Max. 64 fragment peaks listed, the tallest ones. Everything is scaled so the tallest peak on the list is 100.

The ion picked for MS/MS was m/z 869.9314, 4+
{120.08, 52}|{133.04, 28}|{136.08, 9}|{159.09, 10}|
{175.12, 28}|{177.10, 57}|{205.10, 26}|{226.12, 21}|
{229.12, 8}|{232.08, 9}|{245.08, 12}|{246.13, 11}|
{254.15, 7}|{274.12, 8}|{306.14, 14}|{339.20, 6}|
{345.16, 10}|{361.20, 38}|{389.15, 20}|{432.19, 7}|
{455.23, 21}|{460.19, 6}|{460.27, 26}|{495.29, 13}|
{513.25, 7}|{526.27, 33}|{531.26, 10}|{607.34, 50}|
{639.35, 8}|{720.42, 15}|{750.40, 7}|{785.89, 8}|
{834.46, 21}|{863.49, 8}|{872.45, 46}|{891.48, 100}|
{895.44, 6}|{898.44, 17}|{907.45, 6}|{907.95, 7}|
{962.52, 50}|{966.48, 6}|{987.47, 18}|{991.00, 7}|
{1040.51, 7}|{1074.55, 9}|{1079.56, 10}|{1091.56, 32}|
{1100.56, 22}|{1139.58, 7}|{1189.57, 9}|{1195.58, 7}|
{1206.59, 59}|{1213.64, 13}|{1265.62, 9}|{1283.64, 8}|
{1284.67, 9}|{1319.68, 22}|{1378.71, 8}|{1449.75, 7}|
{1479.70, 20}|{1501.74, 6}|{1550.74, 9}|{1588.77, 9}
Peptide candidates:
1) GFTGSVADLAFAHLNSPQLAC[Carbamidomethyl]LDEAGNLFVWR (99%)
Mods: carbamidomethylation on C21
Elemental formula: C157H234N42O46S
Calculated monoisotopic mass: 3475.6983 Da
Precursor mass error: -0.5 ppm
Matched intensity: 74%
Backbone bonds with an ion: 18 of 31
Protein: Enhancer of mRNA-decapping protein 4 (EDC4, Q6P2E9)
Position in protein: 174-205
Observed mass: 3475.696 Da
Annotation: 175.12 -> y1 | 361.20 -> y2 | 460.27 -> y3 | 607.34 -> y4 | 720.42 -> y5 | 834.46 -> y6 | 891.48 -> y7 | 962.52 -> y8 | 1091.56 -> y9 | 1206.59 -> y10 | 1319.68 -> y11 | 1479.70 -> y12 | 1550.74 -> y13 | 205.10 -> b2 | 306.14 -> b3 | 1501.74 -> b15 | 1588.77 -> b16 | 907.45 -> b18++ | 1189.57 -> y10-NH3 | 345.16 -> b4-H2O | 432.19 -> b5-H2O | 531.26 -> b6-H2O | 785.89 -> b16-H2O++ | 898.44 -> b18-H2O++ | 991.00 -> b20-NH3++ | 177.10 -> a2 | 226.12 -> internal-PQ | 229.12 -> internal-DL | 232.08 -> internal-AC[Carbamidomethyl] | 245.08 -> internal-DE | 246.13 -> internal-C[Carbamidomethyl]L-CO | 274.12 -> internal-C[Carbamidomethyl]L | 339.20 -> internal-PQL | 389.15 -> internal-C[Carbamidomethyl]LD | 460.19 -> internal-AC[Carbamidomethyl]LD | 120.08 -> imm. F | 133.04 -> imm. C(cam) | 159.09 -> imm. W | 907.95 -> b18++ iso1

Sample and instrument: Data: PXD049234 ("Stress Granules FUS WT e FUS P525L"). Taxonomy: Homo sapiens. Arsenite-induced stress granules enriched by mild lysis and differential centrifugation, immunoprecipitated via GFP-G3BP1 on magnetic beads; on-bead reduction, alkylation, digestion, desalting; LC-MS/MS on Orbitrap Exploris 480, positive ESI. Experimental condition: material: stress granule immunoprecipitate; genotype: FUS P525L; treatment: anti-GFP pull-down (GFP-G3BP1); stress: sodium arsenite 0.5 mM. The digesting enzyme was trypsin. Instrument: Orbitrap Exploris 480; fragmentation: HCD.